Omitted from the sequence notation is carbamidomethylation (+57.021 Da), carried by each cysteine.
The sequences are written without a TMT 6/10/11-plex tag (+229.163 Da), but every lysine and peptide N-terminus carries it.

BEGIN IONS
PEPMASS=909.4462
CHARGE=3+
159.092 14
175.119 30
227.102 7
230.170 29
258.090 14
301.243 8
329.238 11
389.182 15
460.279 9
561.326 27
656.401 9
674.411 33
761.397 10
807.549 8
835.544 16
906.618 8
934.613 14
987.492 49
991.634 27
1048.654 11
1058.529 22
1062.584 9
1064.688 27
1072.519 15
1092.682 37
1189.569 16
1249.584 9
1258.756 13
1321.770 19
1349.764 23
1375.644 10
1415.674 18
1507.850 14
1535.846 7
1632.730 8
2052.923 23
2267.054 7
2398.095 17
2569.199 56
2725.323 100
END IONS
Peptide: VMTIPYQPMPASSPVICAGGQDR with a sodium ion in place of a proton (+21.982 Da); the site is not settled, low, 40%; or something unlisted, low, 60%
Observed mass: 2725.317 Da
Ion assignments:
175.12  y1+
230.17  cleaved tag
301.24  a1+
329.24  b1+
389.18  internal PYQ
460.28  b2+
561.33  b3+
656.40  b4-H2O+
674.41  b4+
1062.58  b7+
2052.92  y19+
2267.05  y21+
2398.10  y22+

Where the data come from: The sample comes from Homo sapiens. Recorded for this sample: material: esophageal biopsy; multiplexed: Barrett's esophagus, paired adjacent normal and non-Barrett's control biopsies. The sample was digested using trypsin. The mass spectrometer used for acquisition was Q Exactive HF-X. The software merged each recognised isotope cluster into one peak at charge 1.